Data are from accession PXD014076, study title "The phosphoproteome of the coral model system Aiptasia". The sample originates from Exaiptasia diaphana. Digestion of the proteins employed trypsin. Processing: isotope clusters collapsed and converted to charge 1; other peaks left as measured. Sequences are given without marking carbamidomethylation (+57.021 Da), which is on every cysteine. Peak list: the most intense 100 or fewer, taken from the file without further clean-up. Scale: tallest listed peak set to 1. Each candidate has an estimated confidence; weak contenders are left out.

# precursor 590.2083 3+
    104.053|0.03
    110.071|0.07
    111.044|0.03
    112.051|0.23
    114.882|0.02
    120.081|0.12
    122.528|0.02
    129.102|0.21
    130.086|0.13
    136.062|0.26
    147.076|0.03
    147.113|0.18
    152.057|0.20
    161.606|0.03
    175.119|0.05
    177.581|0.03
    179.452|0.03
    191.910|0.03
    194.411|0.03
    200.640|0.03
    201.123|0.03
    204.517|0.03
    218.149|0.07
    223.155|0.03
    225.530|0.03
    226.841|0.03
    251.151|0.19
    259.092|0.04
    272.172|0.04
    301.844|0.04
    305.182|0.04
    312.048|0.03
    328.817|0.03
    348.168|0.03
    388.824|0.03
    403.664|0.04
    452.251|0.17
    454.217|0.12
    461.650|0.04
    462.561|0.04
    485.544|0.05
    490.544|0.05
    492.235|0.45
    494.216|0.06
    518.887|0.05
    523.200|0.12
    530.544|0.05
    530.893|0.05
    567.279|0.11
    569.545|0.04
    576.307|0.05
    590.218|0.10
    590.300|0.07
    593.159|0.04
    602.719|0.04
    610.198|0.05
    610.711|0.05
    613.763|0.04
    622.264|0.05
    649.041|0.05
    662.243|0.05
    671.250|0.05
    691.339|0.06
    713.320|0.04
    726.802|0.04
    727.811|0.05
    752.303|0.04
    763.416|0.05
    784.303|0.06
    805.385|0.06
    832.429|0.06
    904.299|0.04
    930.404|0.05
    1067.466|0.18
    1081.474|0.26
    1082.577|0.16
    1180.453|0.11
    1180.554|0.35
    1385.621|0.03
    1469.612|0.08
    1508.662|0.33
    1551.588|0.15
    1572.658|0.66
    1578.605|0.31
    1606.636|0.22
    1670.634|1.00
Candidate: M[Oxidation]S[Phospho]LHSHDS[Phospho]MDFSAK
Confidence: good, 85%
Modified residues: oxidation on M1, phosphorylation on S2 and phosphorylation on S8
Explained intensity: 17%
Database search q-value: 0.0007
Precursor neutral mass: 1767.603 Da
Order not fixed by the main ion series: M1-L3, S5-D7, S8-M9
What each peak is:
y1 147.113
y2 218.149
y3 305.182
y4 452.251
y5 567.279
y10(2+) 602.719
y11(2+) 671.250
b7 904.299
y1-H2O 129.102
y1-NH3 130.086
y2-NH3 201.123
y11-H3PO4(2+) 622.264
y11-H2O(2+) 662.243
b7-H3PO4(2+) 403.664
b10-H3PO4(2+) 610.198
M immonium 104.053
H immonium 110.071
F immonium 120.081